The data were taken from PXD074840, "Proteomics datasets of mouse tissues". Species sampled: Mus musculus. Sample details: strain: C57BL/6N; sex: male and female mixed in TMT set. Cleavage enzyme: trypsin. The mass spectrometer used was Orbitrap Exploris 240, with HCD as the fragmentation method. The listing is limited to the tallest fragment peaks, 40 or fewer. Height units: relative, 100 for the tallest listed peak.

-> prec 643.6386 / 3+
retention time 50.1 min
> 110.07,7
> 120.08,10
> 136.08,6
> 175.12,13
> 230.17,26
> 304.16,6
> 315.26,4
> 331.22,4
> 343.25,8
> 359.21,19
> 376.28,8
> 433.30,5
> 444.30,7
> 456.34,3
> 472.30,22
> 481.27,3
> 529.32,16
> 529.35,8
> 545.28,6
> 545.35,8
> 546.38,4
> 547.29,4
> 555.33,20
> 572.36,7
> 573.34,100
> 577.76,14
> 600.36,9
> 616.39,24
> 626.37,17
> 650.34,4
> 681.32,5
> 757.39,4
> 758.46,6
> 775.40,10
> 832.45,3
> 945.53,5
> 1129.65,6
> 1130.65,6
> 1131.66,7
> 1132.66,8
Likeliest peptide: [TMT6plex]-WMIDSRDDFTEER, probability 0.90
Modified residues: a TMT 6/10/11-plex tag on the N-terminus
Calculated monoisotopic mass: 1927.8937 Da
Precursor error: +0.1 ppm
Explained intensity: 20%
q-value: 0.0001
Protein match: Succinate dehydrogenase [ubiquinone] iron-sulfur subunit, mitochondrial (Sdhb, Q9CQA3)
Location: 220-232
Measured neutral mass: 1927.894 Da
Order taken from the database: W1-M2, I3-D4, S5-D8, F9-E11
Ion assignments:
> 110.07,7 = ?
> 120.08,10 = imm F
> 136.08,6 = ?
> 175.12,13 = y1
> 230.17,26 = whole tag
> 304.16,6 = y2
> 315.26,4 = ?
> 331.22,4 = ?
> 343.25,8 = ?
> 359.21,19 = ?
> 376.28,8 = ?
> 433.30,5 = ?
> 444.30,7 = ?
> 456.34,3 = ?
> 472.30,22 = ?
> 481.27,3 = ?
> 529.32,16 = ?
> 529.35,8 = ?
> 545.28,6 = ?
> 545.35,8 = ?
> 546.38,4 = ?
> 547.29,4 = b2
> 555.33,20 = ?
> 572.36,7 = ?
> 573.34,100 = ?
> 577.76,14 = y9++
> 600.36,9 = ?
> 616.39,24 = ?
> 626.37,17 = ?
> 650.34,4 = ?
> 681.32,5 = y5
> 757.39,4 = b4-H2O
> 758.46,6 = ?
> 775.40,10 = b4
> 832.45,3 = ?
> 945.53,5 = ?
> 1129.65,6 = ?
> 1130.65,6 = ?
> 1131.66,7 = ?
> 1132.66,8 = ?